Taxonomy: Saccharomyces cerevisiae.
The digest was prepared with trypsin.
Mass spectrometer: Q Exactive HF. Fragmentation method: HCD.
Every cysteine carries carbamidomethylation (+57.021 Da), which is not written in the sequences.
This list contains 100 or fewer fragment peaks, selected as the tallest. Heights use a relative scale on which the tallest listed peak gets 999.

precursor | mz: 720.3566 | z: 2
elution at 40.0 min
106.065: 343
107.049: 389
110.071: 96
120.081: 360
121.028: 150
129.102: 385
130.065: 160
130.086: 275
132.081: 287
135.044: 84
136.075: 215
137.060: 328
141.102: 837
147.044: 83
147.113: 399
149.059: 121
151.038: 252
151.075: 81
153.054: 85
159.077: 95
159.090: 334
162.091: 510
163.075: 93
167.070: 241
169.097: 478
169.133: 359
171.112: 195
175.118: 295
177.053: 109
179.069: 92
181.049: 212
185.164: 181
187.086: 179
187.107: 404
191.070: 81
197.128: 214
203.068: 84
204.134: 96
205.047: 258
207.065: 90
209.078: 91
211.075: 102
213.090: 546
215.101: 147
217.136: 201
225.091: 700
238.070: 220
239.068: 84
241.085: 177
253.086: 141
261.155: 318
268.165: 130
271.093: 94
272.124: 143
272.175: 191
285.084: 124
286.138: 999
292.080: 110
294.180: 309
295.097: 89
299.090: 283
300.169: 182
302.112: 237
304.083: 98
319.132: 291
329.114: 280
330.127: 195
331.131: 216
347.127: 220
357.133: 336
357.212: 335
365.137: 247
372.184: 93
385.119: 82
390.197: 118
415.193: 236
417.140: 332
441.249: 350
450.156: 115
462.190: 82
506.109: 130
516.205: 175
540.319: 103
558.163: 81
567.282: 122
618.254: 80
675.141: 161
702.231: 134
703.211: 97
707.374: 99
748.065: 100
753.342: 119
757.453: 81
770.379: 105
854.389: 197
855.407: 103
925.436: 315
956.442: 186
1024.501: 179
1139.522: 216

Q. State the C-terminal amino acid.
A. It is lysine (K).

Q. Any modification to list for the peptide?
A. No.

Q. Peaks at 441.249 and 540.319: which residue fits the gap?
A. Observed 99.070, residue mass 99.068, matched to valine (V).

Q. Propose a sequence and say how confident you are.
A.
- LGDVVWDDVFFK | 0.90

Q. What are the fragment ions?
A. 120.081 is imm F; 129.102 is y(1)-H2O; 130.086 is y(1)-NH3; 147.113 is y(1); 159.090 is imm W; 171.112 is b(2); 286.138 is b(3); 294.180 is y(2); 441.249 is y(3); 540.319 is y(4); 753.342 is y(6)-NH3; 770.379 is y(6); 956.442 is y(7)

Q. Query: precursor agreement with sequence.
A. With a calculated m/z of 720.3639, the error comes to -10.1 ppm.

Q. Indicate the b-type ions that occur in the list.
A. b2 and b3.

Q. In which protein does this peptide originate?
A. 1,3-beta-glucan synthase component FKS1 (FKS1, P38631), residues 426 to 437.

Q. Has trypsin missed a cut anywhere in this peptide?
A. No, none.